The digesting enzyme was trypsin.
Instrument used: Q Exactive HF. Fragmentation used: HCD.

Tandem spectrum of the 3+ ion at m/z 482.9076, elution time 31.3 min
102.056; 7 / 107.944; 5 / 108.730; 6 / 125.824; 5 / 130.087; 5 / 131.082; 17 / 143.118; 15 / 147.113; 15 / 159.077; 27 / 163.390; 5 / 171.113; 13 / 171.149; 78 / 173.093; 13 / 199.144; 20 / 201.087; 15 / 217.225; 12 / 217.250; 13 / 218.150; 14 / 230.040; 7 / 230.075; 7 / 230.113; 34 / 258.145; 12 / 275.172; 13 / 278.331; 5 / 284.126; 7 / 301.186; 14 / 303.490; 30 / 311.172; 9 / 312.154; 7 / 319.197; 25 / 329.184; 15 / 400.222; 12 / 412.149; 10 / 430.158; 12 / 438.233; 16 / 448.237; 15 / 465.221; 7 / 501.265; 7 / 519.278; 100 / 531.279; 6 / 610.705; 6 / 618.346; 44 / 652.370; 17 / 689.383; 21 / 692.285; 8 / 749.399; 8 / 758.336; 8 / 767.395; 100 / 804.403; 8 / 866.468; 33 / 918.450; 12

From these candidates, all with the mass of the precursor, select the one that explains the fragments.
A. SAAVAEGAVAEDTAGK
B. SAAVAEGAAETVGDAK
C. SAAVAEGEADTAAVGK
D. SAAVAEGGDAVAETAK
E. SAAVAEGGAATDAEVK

The peptide is SAAVAEGGDAVAETAK (D). Matched b and y ions: 7 for A, 7 for B, 6 for C, 14 for D and 7 for E.

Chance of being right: 99%
Peak identities:
mz,ion
102.056,immonium E
130.087,y1-NH3
131.082,a2
143.118,int(AV-CO)
147.113,y1
159.077,b2
171.113,int(AV)
173.093,int(TA)
201.087,int(AE)
218.150,y2
230.075,int(GGD)
230.113,b3
301.186,y3-H2O
311.172,b4-H2O
319.197,y3
329.184,b4
400.222,b5
448.237,y4
501.265,y5-H2O
519.278,y5
618.346,y6
689.383,y7
758.336,b9
804.403,y8
918.450,y10